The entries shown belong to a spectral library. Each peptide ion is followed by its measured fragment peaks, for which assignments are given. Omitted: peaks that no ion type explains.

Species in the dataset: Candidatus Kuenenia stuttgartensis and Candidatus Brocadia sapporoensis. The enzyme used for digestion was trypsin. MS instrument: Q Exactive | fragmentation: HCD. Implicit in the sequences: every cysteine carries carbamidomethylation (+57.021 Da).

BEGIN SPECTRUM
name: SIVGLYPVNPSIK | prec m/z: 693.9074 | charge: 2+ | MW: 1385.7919
129.103 ... 93.2 = y1-H2O
130.087 ... 25.9 = y1-NH3
136.076 ... 100.0 = imm(Y)
147.113 ... 34.6 = y1
173.129 ... 91.6 = a2
183.114 ... 10.8 = b2-H2O
201.124 ... 95.1 = b2
260.198 ... 8.6 = y2
270.181 ... 15.0 = int(IVG)
311.172 ... 18.8 = int(PVN)
339.203 ... 22.3 = b4-H2O
357.215 ... 16.2 = b4
444.284 ... 47.3 = y4
558.331 ... 17.3 = y5
754.449 ... 60.8 = y7
917.513 ... 24.5 = y8
1087.615 ... 11.1 = y10
END SPECTRUM
Reliability: confident

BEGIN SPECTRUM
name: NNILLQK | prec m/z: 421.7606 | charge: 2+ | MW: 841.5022
84.045 ... 12.1 = imm(Q-NH3)
84.082 ... 38.1 = imm(K-NH3)
86.097 ... 100.0 = imm(L/I)
87.056 ... 18.4 = a1
101.072 ... 11.4 = imm(Q)
129.103 ... 44.8 = y1-H2O
130.087 ... 15.6 = y1-NH3
147.113 ... 23.2 = y1
212.067 ... 8.7 = b2-NH3
229.095 ... 11.5 = b2
257.162 ... 6.5 = y2-H2O
258.146 ... 9.9 = y2-NH3
275.172 ... 7.4 = y2
388.257 ... 11.4 = y3
501.341 ... 9.0 = y4
END SPECTRUM
Reliability: probable